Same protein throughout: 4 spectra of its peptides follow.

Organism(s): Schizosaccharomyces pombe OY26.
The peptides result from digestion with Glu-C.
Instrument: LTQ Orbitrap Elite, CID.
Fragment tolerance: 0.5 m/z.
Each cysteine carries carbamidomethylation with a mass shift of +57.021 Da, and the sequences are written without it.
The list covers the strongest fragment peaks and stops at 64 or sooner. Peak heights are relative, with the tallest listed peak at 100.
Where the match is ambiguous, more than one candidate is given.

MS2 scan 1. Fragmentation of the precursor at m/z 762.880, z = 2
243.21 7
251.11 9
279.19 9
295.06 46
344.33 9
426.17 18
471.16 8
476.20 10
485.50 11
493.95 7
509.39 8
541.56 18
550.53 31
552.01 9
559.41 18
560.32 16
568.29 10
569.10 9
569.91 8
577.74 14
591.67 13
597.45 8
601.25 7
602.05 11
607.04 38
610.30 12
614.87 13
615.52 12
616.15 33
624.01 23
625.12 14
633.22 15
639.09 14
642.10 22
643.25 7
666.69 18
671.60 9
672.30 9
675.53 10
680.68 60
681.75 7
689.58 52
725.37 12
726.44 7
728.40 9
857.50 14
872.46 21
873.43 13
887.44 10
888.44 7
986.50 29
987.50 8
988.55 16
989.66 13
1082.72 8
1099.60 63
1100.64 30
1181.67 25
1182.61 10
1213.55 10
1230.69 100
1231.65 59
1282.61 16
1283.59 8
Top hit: LETPRQFNLMFE (prob. 99%)
Peaks accounted for: 243.21: b_2 | 295.06: y_2 | 344.33: b_3 | 426.17: y_3 | 493.95: b_8^2 | 550.53: b_9^2 | 597.45: b_5 | 616.15: b_10^2 | 642.10: y_10^2 | 689.58: b_11^2 | 725.37: b_6 | 726.44: b_6+i | 872.46: b_7 | 873.43: b_7+i | 986.50: b_8 | 987.50: b_8+i | 1082.72: b_9-NH3 | 1099.60: b_9 | 1100.64: b_9+i | 1181.67: y_9 | 1182.61: y_9+i | 1213.55: b_10-NH3 | 1230.69: b_10 | 1231.65: b_10+i | 1282.61: y_10 | 1283.59: y_10+i

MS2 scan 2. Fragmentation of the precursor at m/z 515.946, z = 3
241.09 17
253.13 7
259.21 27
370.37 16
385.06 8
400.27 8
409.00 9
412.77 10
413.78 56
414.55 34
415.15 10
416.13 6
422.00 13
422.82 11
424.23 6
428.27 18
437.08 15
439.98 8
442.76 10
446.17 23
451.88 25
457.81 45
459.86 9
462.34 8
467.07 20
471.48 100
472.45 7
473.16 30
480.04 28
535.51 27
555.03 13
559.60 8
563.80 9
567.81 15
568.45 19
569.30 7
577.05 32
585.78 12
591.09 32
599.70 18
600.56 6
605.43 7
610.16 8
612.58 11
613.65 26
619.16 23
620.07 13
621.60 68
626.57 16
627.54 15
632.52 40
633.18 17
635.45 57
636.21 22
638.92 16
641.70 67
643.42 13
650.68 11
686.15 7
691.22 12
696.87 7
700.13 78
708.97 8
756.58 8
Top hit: IRATRLDDKTVEE (prob. 99%)
Peaks accounted for: 253.13: b_2-NH3 | 413.78: b_7^2 | 471.48: b_8^2 | 535.51: b_9^2 | 577.05: b_10-H2O^2 | 585.78: b_10^2 | 605.43: y_5 | 635.45: b_11^2 | 638.92: y_11^2 | 700.13: b_12^2

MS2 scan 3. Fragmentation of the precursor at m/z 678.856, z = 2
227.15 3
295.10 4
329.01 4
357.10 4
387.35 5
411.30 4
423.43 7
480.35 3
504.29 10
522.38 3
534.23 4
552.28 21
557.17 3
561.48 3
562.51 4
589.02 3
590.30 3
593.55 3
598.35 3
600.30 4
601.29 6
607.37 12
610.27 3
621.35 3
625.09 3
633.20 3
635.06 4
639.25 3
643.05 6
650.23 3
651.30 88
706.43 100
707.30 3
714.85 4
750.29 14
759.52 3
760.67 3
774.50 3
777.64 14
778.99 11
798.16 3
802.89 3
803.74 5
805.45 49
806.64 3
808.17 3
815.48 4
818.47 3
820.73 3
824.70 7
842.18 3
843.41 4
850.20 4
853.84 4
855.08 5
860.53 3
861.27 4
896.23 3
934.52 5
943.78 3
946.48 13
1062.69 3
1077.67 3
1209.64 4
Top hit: ALPEPVVVEQFE (prob. 99%)
Peaks accounted for: 295.10: y_2 | 411.30: b_4 | 480.35: a_5 | 534.23: y_4-H2O | 552.28: y_4 | 607.37: b_6 | 633.20: y_5-H2O | 651.30: y_5 | 706.43: b_7 | 707.30: b_7+i | 750.29: y_6 | 805.45: b_8 | 806.64: b_8+i | 934.52: b_9 | 946.48: y_8 | 1062.69: b_10 | 1209.64: b_11

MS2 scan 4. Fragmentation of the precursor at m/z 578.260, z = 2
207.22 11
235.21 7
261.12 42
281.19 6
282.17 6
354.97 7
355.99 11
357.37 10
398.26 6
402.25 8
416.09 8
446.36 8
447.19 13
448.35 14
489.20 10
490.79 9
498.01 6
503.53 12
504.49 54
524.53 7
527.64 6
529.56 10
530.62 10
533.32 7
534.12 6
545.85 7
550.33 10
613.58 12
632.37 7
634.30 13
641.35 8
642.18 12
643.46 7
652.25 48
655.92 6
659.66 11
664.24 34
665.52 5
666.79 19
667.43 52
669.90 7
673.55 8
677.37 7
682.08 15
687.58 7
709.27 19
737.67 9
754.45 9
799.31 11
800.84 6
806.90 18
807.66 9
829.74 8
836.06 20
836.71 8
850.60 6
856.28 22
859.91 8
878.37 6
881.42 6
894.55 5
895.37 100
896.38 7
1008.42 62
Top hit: IQCSYGWIE (prob. 99%)
Peaks accounted for: 261.12: y_2 | 402.25: b_3 | 447.19: y_3 | 489.20: b_4 | 634.30: b_5-H2O | 652.25: b_5 | 667.43: y_5 | 709.27: b_6 | 754.45: y_6 | 878.37: b_7-NH3 | 895.37: b_7 | 1008.42: b_8

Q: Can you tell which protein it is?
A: Putative glycine--tRNA ligase (grs1, Q10179).

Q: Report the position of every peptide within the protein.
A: IRATRLDDKTVEE (148-160), LETPRQFNLMFE (194-205), IQCSYGWIE (372-380), ALPEPVVVEQFE (408-419).

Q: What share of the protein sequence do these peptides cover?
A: Covered residues: 46/652 (7%).